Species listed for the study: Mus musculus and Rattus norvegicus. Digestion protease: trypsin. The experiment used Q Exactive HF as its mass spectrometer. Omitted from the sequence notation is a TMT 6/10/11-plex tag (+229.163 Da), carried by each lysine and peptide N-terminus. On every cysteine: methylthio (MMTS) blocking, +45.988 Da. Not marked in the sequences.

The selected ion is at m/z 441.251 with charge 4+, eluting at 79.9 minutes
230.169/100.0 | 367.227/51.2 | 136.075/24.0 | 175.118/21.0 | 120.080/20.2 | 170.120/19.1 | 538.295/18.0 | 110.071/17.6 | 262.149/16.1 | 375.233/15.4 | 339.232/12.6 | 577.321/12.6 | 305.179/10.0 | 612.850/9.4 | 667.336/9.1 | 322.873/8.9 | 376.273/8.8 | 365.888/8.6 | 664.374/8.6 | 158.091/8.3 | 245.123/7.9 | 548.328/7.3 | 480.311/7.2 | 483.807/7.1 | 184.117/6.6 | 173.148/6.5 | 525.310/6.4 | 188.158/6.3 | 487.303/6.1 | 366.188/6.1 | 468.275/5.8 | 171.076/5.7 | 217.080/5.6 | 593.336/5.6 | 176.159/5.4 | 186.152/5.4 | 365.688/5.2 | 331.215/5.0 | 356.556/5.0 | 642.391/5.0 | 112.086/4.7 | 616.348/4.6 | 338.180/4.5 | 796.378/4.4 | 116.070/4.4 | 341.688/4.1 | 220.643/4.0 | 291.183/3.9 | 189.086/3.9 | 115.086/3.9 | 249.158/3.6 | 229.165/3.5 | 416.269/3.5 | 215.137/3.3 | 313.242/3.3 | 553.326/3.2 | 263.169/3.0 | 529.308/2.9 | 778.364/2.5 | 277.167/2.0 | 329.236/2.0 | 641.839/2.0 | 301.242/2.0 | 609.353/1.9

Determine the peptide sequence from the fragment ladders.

Converting the precursor at m/z 441.251 (4+) to neutral mass gives 1760.975 Da.

y fragments, read from the C-terminus, starting with one water and one proton (19.018):
y1 175.118: +156.100 = R
y2 262.149: +87.031 = S
y3 375.233: +113.084 = L/I
y4 538.295: +163.062 = Y
y5 667.336: +129.041 = E
y6 796.378: +129.042 = E
Intact peptide (MH+) less the final y ion: 965.60 = an unassigned stretch

b ladder from the N-terminus, baseline proton = 1.007:
b1 367.227: +366.220 = H with the terminal +229.16
b2 480.311: +113.084 = L/I
b3 609.353: +129.042 = E

Between the cleavages of b 609.353 and y 796.378, by the precursor mass: 357.26 = K(+229.16)

The matched sequence, HLEKEEYISR, has a theoretical mass of 1760.983 Da. The steps do not tell L from I, so the letters chosen there are not shown by the ladders.

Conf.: 0.99
Annotation:
110.071: imm. H
112.086: imm. R-NH3
136.075: imm. Y
158.091: y1-NH3
175.118: y1
184.117: b1++
230.169: cleaved tag
245.123: y2-NH3
262.149: y2
305.179: b3++
322.873: b4+++
339.232: a1
365.888: b5+++
367.227: b1
375.233: y3
480.311: b2
483.807: b4++
487.303: internal EK
538.295: y4
548.328: b5++
577.321: y7++
609.353: b3
612.850: b6++
616.348: internal EKE
641.839: y8++
667.336: y5
778.364: y6-H2O
796.378: y6